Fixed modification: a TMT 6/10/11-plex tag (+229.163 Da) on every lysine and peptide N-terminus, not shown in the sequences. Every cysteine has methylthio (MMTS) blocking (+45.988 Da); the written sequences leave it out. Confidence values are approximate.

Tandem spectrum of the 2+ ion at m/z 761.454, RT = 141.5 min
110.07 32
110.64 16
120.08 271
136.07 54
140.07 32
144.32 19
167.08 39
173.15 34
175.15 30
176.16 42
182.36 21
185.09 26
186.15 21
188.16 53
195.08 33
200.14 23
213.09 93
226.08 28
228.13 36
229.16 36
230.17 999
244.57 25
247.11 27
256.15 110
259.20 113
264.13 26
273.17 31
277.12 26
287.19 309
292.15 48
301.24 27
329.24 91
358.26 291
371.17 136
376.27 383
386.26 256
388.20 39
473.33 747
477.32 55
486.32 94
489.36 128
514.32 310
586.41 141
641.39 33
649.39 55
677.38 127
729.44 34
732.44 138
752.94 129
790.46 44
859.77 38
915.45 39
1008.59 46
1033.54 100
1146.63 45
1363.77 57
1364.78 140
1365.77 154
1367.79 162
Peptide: GVQYLNEIK (confidence 99%)
PTMs: only the fixed ones
Chemical formula: C64[13C]8H118N14[15N]2O19
Bond coverage: 7 of 8
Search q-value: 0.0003
Order not shown by the fragments: N6-E7
Fragment matches: 376.27 = y1, 489.36 = y2, 732.44 = y4, 1008.59 = y6, 287.19 = b1, 386.26 = b2, 514.32 = b3, 677.38 = b4, 790.46 = b5, 1033.54 = b7, 1146.63 = b8, 259.20 = a1, 358.26 = a2, 486.32 = a3, 649.39 = a4, 752.94 = p-NH3(2+), 136.07 = imm. Y, 230.17 = intact tag

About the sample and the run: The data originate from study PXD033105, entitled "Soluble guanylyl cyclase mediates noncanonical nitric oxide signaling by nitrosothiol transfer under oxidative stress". Organisms in this study: Mus musculus and Rattus norvegicus. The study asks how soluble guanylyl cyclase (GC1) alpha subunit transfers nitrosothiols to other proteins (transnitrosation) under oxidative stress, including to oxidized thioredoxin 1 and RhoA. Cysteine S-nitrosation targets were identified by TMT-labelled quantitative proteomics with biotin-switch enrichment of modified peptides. The sample was digested using trypsin. Instrument | Q Exactive HF.